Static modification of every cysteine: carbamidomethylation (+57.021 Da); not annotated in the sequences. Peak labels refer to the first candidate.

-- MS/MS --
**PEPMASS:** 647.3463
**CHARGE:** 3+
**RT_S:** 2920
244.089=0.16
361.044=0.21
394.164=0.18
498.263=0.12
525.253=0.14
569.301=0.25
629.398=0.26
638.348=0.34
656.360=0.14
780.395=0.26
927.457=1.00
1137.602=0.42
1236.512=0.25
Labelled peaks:
780.395: y6
927.457: y7
1137.602: y9
569.301: y9++
244.089: b2
656.360: b6
638.348: b6-H2O
Match: ENVSLLFPIFENYLNK (confidence 0.90)
PTMs: none
Share of listed intensity explained: 69%
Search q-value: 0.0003
Neutral mass: 1939.017 Da
Order not fixed by the main ion series: E1-N2, V3-L6, P8-I9, E11-K16

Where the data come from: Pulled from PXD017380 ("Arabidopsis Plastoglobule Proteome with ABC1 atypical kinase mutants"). In terms of species, the sample is from Arabidopsis thaliana. The study asks how loss of ABC1 atypical kinases changes the protein composition of chloroplast plastoglobules and thylakoids in Arabidopsis. Wild type and null mutants abc1k1, abc1k3 and abc1k6 were grown on soil, and plastoglobule and thylakoid proteins were separated on two gels (biological replicates). Each lane was cut into gel slices and analysed by label-free LC-MS/MS. The sample: strain: Col-0; time: 2.5 weeks growth; medium: soil, 16 hour photoperiod. Proteins were proteolysed with trypsin. Instrument used: Q Exactive.